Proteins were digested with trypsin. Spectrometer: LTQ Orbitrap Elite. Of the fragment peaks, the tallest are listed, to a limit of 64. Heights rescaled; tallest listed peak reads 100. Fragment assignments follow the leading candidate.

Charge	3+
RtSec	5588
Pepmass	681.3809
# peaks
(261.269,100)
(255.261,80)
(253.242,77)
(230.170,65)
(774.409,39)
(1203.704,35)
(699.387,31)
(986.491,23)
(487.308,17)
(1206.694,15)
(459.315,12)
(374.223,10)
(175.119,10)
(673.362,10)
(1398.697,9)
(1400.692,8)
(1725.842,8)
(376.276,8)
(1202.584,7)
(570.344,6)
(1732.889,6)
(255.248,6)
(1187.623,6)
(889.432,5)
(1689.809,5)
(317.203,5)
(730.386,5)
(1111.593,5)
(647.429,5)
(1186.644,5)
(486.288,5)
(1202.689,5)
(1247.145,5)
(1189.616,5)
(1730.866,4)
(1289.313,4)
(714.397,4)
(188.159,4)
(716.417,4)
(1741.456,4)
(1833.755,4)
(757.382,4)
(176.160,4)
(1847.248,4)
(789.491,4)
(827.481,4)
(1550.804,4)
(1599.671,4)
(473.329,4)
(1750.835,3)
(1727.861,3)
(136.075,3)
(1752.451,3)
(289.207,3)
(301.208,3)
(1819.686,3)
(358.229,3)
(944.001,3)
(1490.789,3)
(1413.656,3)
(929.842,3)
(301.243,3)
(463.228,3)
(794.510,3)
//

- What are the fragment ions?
  175.119 (y1); 230.170 (cleaved tag); 289.207 (a1); 317.203 (b1); 374.223 (b2); 459.315 (a3); 463.228 (y4); 487.308 (b3); 570.344 (int. PDK[+229.1629]); 673.362 (y6); 699.387 (b5); 757.382 (y7-NH3); 774.409 (y7); 889.432 (y8); 986.491 (y9)

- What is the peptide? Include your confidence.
  [+229.1629]-SGLPDK[+229.1629]PDTPLNSSR (99%)